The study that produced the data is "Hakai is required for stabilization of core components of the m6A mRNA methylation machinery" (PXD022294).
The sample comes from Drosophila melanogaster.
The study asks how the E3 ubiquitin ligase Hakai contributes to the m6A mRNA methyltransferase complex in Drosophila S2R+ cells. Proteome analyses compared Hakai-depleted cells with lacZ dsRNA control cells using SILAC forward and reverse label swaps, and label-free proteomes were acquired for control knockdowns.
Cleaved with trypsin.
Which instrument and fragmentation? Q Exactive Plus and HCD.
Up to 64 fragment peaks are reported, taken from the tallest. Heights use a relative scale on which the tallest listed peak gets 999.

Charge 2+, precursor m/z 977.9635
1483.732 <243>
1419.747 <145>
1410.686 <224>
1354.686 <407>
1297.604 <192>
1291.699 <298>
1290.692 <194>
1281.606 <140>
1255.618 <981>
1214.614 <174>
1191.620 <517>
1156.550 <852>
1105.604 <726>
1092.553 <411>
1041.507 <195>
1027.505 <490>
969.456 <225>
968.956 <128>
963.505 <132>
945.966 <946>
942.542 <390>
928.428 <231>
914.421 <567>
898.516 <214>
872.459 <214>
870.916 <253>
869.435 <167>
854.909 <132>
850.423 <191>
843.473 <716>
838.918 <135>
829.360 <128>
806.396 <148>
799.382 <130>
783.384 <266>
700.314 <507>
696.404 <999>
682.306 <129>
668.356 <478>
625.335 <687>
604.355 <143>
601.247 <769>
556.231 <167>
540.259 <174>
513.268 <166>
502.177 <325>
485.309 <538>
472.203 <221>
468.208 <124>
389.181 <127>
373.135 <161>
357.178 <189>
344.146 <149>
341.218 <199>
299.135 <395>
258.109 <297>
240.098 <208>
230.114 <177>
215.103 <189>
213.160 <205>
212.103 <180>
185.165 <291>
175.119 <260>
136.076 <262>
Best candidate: VDEQEVVEIMDKFM[Oxidation]AR, high
Elemental formula: C83H135N21O29S2 | Mass error: -2.6 ppm | Cleavages seen: 12 of 15 | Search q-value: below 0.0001 | Precursor neutral mass: 1953.912 Da
Ions assigned:
mz,ion
1255.618,y10
945.966,p-CH4SO^2+
1156.550,y9
601.247,b5
914.421,y7
1191.620,y10-CH4SO
700.314,b6
1027.505,y8
668.356,y5
1092.553,y9-CH4SO
1354.686,y11
502.177,int(DEQE)
1291.699,y11-CH4SO 13C
783.384,y6
175.119,y1
870.916,y14^2+
1483.732,y12
928.428,b8
969.456,p-NH3^2+
472.203,b4
1041.507,b9
1290.692,y11-CH4SO
850.423,y7-CH4SO
215.103,b2
357.178,int(QEV)
540.259,y4
373.135,int(DEQ)
344.146,b3
806.396,y13^2+
604.355,y5-CH4SO
838.918,y14-CH4SO^2+
963.505,y8-CH4SO
799.382,b7
682.306,b6-H2O
968.956,p-H2O^2+